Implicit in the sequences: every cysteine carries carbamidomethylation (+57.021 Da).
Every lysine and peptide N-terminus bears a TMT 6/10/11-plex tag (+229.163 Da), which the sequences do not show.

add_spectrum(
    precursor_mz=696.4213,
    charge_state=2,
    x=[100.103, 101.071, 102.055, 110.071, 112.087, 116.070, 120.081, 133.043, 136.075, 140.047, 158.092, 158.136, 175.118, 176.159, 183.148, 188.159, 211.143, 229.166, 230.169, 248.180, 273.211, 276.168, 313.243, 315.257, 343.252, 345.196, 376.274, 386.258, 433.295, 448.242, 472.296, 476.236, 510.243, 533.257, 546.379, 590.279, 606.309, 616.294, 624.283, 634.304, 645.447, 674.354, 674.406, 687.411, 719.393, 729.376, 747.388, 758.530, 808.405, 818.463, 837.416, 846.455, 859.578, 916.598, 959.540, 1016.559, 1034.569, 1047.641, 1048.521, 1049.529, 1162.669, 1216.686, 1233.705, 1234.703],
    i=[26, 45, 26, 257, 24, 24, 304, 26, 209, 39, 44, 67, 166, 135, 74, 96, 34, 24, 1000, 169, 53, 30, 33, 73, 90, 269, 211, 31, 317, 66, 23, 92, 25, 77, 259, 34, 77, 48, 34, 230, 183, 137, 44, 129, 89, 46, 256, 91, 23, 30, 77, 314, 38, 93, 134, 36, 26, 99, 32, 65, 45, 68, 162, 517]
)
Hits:
  DMGTIVLGK, 99%
Chemical formula: C56[13C]8H112N12[15N]2O17S
Calculated mass: 1390.8260 Da
Intensity explained: 55%
Source protein: Tr-type G domain-containing protein (NEMVEDRAFT_v1g85083, A7RKR5)
Location: 269-277
Precursor neutral mass: 1390.828 Da
Residues whose order the peaks leave open: none
Fragment matches: 230.169 -> intact tag; 345.196 -> b1; 376.274 -> y1; 433.295 -> y2; 448.242 -> a2; 476.236 -> b2; 533.257 -> b3; 546.379 -> y3; 606.309 -> a4; 616.294 -> b4-H2O; 634.304 -> b4; 645.447 -> y4; 687.411 -> parent-H2O++; 719.393 -> a5; 729.376 -> b5-H2O; 747.388 -> b5; 758.530 -> y5; 818.463 -> a6; 846.455 -> b6; 859.578 -> y6; 916.598 -> y7; 959.540 -> b7; 1016.559 -> b8; 1047.641 -> y8

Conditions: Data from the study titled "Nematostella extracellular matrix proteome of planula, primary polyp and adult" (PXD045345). The sample analysed here came from Nematostella vectensis. The sample: material: decellularized mesoglea (extracellular matrix). Enzymatic digestion was performed using trypsin. Acquisition instrument: Q Exactive.